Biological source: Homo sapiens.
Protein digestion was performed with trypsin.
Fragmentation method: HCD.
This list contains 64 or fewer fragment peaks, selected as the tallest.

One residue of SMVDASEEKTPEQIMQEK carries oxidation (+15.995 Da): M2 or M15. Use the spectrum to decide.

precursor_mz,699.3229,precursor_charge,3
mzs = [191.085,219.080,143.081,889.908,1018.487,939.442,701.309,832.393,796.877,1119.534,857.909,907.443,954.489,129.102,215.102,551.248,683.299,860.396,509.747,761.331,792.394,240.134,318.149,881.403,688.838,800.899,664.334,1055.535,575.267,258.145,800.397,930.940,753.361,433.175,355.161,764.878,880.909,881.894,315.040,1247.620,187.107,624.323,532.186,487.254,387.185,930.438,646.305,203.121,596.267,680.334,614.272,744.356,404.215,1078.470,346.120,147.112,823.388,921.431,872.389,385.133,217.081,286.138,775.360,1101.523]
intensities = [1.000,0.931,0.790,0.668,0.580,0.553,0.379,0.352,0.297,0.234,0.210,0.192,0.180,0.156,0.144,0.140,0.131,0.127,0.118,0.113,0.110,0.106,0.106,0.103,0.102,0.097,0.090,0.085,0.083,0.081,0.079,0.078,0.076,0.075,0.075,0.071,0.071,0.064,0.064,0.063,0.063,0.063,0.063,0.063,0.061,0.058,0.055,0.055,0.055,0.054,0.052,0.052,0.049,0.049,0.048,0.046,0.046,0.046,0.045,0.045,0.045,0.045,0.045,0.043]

Supporting ion data: b2+ at 219.080, y15++ at 889.908 and y8+ at 1018.487. Fit: M15, not M2. The site of modification is M15; the peptide is SMVDASEEKTPEQIM[Oxidation]QEK.

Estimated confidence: 0.99
Ion assignments: {"191.09": "a2+", "219.08": "b2+", "889.91": "y15++", "1018.49": "y8+", "939.44": "y16++", "832.39": "y14++", "796.88": "y13++", "1119.53": "y9+", "857.91": "y15-CH4SO++", "907.44": "y16-CH4SO++", "954.49": "y8-CH4SO+", "129.10": "y1-H2O+", "215.10": "int(VD)", "551.25": "y4+", "509.75": "y8++", "792.39": "y6+", "318.15": "b3+", "881.40": "y15-NH3++", "688.84": "y11++", "800.90": "y14-CH4SO++ iso1", "664.33": "y5+", "1055.54": "y9-CH4SO+", "258.15": "y2-H2O+", "800.40": "y14-CH4SO++", "930.94": "y16-NH3++", "753.36": "y12++", "433.18": "b4+", "355.16": "int(PEQ)", "764.88": "y13-CH4SO++", "880.91": "y15-H2O++", "1247.62": "y10+", "187.11": "int(VD-CO)", "624.32": "y10++", "487.25": "y4-CH4SO+", "387.19": "y3-NH3+", "930.44": "y16-H2O++", "680.33": "y11-NH3++", "744.36": "y12-H2O++", "404.22": "y3+", "1078.47": "b10+", "147.11": "y1+", "823.39": "y14-H2O++", "921.43": "y7+", "217.08": "int(SE)", "286.14": "int(VDA)", "775.36": "y6-NH3+", "1101.52": "y9-H2O+"}